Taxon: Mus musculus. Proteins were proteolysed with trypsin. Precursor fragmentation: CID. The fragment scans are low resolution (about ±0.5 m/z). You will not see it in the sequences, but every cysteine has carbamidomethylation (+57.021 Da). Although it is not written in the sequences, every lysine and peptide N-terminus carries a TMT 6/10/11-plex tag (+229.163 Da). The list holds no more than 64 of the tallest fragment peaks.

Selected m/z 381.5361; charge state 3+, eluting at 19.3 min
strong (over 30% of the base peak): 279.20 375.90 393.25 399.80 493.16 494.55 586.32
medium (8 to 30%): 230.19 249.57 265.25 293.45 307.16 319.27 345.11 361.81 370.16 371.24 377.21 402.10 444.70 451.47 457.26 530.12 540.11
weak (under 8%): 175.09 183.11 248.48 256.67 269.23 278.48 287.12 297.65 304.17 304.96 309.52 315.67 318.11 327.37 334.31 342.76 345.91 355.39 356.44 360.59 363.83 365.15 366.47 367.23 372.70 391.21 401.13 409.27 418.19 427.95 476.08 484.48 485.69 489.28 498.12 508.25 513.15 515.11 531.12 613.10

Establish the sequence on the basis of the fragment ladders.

Neutral precursor mass: 1141.586 Da, from m/z 381.5361 at charge 3+.

y series (read from the C-terminus; start 19.018, water plus a proton):
y1 175.09: +156.07 = R
y3 402.10: +227.01 = a mass that would fit A + R, or L/I + N, or Q + V
y4 530.12: +128.02 = Q
Difference between MH+ and the last y ion: 612.47 = a stretch of undetermined residues

Here is the b series, read from the N-terminus and starting from a proton (1.007):
b1 345.11: +344.10 = D with the terminal +229.16
b2 476.08: +130.97 = M
b3 613.10: +137.02 = H

Result: DMHQ[gap 227.01]R, incomplete where a mass is shown.

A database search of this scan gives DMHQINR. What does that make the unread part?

IN accounts for the 227.01 gap (calc. 227.127).
The peptide's calculated mass is 1141.587 Da.

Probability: 95%
Fragment assignments:
mz,ion
399.80,y6²⁺
345.11,b1
530.12,y4
402.10,y3
307.16,b3²⁺
476.08,b2
613.10,b3
531.12,y4+i
175.09,y1